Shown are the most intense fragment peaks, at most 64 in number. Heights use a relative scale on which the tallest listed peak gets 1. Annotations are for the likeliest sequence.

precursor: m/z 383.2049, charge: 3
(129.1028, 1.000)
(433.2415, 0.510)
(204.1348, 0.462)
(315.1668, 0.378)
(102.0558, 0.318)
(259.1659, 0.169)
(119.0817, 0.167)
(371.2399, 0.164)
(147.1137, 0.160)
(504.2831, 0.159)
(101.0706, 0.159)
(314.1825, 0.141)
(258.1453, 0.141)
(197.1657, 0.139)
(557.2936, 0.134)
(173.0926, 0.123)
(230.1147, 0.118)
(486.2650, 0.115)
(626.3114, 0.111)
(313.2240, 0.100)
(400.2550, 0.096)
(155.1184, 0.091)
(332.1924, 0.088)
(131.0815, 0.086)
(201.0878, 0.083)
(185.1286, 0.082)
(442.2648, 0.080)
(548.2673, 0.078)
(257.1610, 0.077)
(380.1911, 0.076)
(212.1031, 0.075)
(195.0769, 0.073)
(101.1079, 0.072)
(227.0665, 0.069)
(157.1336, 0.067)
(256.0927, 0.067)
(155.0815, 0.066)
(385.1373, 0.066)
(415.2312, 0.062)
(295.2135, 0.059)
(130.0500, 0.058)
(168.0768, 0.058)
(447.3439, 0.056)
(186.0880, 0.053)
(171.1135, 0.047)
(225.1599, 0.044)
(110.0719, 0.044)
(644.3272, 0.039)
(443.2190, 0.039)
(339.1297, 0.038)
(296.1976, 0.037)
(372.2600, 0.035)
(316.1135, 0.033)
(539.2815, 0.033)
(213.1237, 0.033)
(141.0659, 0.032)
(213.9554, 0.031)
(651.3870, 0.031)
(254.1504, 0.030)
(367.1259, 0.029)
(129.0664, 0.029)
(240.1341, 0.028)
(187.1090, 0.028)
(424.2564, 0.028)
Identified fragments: 147.1137 -> y1 +K, 204.1348 -> y2 +G, 332.1924 -> y3 +Q, 433.2415 -> y4 +T, 504.2831 -> y5 +A, 313.2240 -> b3 +KLA, 442.2648 -> b4 +E, 557.2936 -> b5 +D, 644.3272 -> b6 +S, 129.1028 -> y1-H2O, 187.1090 -> y2-NH3, 314.1825 -> y3-H2O, 315.1668 -> y3-NH3, 415.2312 -> y4-H2O, 486.2650 -> y5-H2O, 225.1599 -> b2-NH3, 295.2135 -> b3-H2O, 296.1976 -> b3-NH3, 424.2564 -> b4-H2O, 213.1237 -> b4-NH3²⁺, 539.2815 -> b5-H2O, 626.3114 -> b6-H2O, 101.1079 -> a1, 316.1135 -> int AED, 101.0706 -> Q immonium, 102.0558 -> E immonium
Interpretation: KLAEDSATQGK, probability 99%
Modified residues: none
Molecular formula: C47H82N14O19
Calculated mass: 1146.5881 Da
Error: +4.2 ppm
Intensity explained: 61%
Bonds covered: 8 of 10
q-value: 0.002
Precursor neutral mass: 1146.593 Da
Order not fixed by the main ion series: K1-A3

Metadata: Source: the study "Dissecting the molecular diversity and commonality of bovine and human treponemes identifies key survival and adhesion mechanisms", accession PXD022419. Sample details: organism: Treponema sp. T19; material: cell pellet. Proteins were cut into peptides with trypsin. Spectrometer: Q Exactive.